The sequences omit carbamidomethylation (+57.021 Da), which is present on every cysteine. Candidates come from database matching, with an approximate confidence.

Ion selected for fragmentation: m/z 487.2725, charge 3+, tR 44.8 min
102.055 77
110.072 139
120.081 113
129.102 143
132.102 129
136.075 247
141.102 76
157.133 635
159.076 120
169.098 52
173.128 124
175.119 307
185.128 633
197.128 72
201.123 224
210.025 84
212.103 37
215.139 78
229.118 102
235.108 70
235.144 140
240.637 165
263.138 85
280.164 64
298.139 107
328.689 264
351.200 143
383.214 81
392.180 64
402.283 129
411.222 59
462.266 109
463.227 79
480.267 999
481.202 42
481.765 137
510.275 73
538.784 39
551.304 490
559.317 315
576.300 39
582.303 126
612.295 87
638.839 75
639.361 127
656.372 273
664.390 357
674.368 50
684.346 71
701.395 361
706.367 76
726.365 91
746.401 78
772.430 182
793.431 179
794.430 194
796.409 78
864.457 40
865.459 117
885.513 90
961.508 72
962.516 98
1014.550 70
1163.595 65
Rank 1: IALSGGPAELAPAHR
P(correct): 0.99
Next best: none in contention
Molecular formula: C64H106N20O19
Calculated monoisotopic mass: 1458.7943 Da
Precursor mass error: +0.9 ppm
Backbone bonds with an ion: 7 of 14
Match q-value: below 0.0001
Source protein: Uncharacterized protein (RAM_03145, A0A9R0NR91)
Protein positions: 3-17
Taxon: Amycolatopsis mediterranei
Neutral mass: 1458.796 Da
Residues whose order the peaks leave open: I1-A2, L3-A8, A13-H14
Fragment assignments: y4 = 480.267, a2 = 157.133, b2 = 185.128, y5 = 551.304, y6 = 664.390, y1 = 175.119, internal-LS = 201.123, y7 = 793.431, y4^2+ = 240.637, immonium H = 110.072, internal-LS-CO = 173.128, internal-PAE = 298.139, y3 = 383.214, immonium E = 102.055, internal-PA-CO = 141.102, internal-PAEL = 411.222, internal-PA = 169.098, internal-GGP = 212.103

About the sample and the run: Biological source: Amycolatopsis mediterranei S699. Protein cleavage by trypsin. Source instrument: Q Exactive.